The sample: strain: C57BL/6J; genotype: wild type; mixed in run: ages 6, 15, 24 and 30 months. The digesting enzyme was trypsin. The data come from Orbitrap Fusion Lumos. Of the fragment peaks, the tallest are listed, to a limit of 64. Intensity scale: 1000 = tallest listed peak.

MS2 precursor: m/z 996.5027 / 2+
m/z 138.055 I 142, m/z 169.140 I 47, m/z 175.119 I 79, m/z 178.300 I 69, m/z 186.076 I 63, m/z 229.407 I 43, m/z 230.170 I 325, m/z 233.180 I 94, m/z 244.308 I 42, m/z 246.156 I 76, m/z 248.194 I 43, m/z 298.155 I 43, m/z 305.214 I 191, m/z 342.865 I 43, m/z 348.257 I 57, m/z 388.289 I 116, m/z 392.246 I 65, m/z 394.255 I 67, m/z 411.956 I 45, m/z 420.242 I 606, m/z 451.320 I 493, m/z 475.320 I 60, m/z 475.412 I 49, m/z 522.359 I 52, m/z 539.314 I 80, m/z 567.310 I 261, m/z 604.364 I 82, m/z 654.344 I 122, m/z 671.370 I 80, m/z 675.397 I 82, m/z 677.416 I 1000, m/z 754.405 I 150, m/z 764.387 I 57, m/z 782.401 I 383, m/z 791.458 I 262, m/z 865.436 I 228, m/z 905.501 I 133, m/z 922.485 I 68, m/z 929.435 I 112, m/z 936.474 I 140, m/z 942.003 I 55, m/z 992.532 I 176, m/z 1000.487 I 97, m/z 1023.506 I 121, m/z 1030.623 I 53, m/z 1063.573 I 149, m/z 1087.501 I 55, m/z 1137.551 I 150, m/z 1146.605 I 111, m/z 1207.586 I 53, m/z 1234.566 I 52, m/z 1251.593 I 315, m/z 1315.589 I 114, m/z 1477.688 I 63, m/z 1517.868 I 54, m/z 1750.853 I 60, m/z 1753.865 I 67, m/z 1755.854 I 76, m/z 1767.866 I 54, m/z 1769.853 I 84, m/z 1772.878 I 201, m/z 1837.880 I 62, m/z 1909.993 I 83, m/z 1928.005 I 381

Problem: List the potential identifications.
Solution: (tmtpro)-DFSQM(ox)ASNNPEK(tmtpro) (prob. 99%)

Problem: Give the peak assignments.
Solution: 305.214 = whole tag | 392.246 = a1 | 420.242 = b1 | 451.320 = y1 | 539.314 = a2 | 567.310 = b2 | 654.344 = b3 | 677.416 = y3 | 754.405 = a4 | 764.387 = b4-H2O | 782.401 = b4 | 791.458 = y4 | 865.436 = b5-CH4SO | 905.501 = y5 | 929.435 = b5 | 936.474 = b6-CH4SO | 992.532 = y6 | 1023.506 = b7-CH4SO | 1063.573 = y7 | 1087.501 = b7 | 1137.551 = b8-CH4SO | 1146.605 = y8-CH4SO | 1251.593 = b9-CH4SO | 1315.589 = b9 | 1477.688 = b11-CH4SO

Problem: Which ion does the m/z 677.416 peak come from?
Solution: m/z 677.416 represents y3, namely the last 3 residues (PEK), charge 1+.

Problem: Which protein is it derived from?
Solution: Arf-GAP with coiled-coil, ANK repeat and PH domain-containing protein 2 (Acap2, Q6ZQK5), residues 748 to 759.

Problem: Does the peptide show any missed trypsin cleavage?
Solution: Zero missed sites.

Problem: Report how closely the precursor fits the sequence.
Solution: By calculation the m/z is 996.5030, which means an error of -0.3 ppm.